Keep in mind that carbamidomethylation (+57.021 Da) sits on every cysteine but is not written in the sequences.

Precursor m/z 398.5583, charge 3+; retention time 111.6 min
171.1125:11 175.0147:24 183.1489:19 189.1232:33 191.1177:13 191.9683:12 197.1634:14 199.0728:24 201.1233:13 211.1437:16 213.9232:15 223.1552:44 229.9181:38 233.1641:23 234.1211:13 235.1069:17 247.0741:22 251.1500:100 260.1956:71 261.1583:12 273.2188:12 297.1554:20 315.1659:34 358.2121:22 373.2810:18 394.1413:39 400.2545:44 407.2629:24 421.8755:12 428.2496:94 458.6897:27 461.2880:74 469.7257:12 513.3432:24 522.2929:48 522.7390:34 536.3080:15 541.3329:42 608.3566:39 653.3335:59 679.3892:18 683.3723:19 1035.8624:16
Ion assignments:
260.20 → y2
407.26 → y3
522.29 → y4
653.33 → y5
315.17 → b3
428.25 → b4
541.33 → b5
297.16 → b3-H2O
400.25 → a4
394.14 → int(MDF)
Proposed peptides: {"KGEILMDFIK": 0.99}
Mods: none
Cleavages seen: 6 of 9
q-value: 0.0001
Order not fixed by the main ion series: K1-E3, I9-K10

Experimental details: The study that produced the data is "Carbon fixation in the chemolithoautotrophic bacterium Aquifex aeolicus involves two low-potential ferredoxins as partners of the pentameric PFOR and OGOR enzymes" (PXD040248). The sample is from Aquifex aeolicus. Proteins were digested with trypsin. Tandem mass spectra were obtained on Q Exactive by means of HCD fragmentation.